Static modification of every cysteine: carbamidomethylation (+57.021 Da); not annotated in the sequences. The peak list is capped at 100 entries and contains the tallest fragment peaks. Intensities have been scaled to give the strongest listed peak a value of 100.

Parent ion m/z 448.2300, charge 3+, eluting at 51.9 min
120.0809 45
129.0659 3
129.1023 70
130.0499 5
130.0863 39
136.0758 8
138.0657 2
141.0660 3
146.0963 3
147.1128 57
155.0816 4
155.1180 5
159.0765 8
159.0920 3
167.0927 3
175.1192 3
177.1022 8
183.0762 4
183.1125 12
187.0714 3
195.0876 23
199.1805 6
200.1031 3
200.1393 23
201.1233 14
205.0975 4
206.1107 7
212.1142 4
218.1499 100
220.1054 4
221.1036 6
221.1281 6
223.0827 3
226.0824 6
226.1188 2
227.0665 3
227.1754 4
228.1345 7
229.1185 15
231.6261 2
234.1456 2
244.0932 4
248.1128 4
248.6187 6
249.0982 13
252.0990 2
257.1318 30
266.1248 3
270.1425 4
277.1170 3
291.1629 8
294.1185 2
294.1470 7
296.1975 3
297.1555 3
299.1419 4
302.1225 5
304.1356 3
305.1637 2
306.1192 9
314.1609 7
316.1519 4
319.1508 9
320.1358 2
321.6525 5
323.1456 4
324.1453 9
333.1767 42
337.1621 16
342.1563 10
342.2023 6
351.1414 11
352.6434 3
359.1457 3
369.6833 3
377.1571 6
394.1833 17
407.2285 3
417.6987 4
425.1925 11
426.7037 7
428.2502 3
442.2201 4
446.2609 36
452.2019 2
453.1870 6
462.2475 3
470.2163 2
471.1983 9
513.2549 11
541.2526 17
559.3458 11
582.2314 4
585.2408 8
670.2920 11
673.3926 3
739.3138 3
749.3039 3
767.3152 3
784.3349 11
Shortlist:
- AQHGFENLLDAK (confidence 99%)
Modifications: none; Formula: C59H91N17O19; Calculated mass: 1341.6677 Da; Precursor mass error: +0.3 ppm; Matched intensity: 70%; Cleavages seen: 10 of 11; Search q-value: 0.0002; Species: Treponema denticola; Order taken from the database: A1-Q2
Explained peaks: 120.0809 imm F, 129.1023 y1-H2O, 130.0863 y1-NH3, 147.1128 y1, 159.0765 internal DA-CO, 167.0927 y3 2+, 177.1022 internal GF-CO, 183.0762 b2-NH3, 187.0714 internal DA, 195.0876 internal HG, 199.1805 internal LL-CO, 200.1031 b2, 200.1393 y2-H2O, 201.1233 y2-NH3, 205.0975 internal GF, 218.1499 y2, 226.0824 internal EN-H2O, 227.1754 internal LL, 228.1345 internal NL, 229.1185 internal LD, 244.0932 internal EN, 266.1248 internal QH, 277.1170 internal FE, 316.1519 y3-NH3, 319.1508 b3-H2O, 320.1358 b3-NH3, 323.1456 internal QHG, 333.1767 y3, 337.1621 b3, 342.1563 internal HGF, 342.2023 internal LLD, 377.1571 b4-NH3, 394.1833 b4, 428.2502 y4-H2O, 446.2609 y4, 470.2163 internal QHGF, 471.1983 internal HGFE, 513.2549 a5, 541.2526 b5, 559.3458 y5, 670.2920 b6, 673.3926 y6, 767.3152 b7-NH3, 784.3349 b7

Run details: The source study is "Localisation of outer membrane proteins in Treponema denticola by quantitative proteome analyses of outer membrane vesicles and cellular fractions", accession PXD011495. The sample was sourced from Treponema denticola ATCC 35405. Conditions of this sample: strain: ATCC 35405. Cleaved with trypsin. Data acquired on Q Exactive.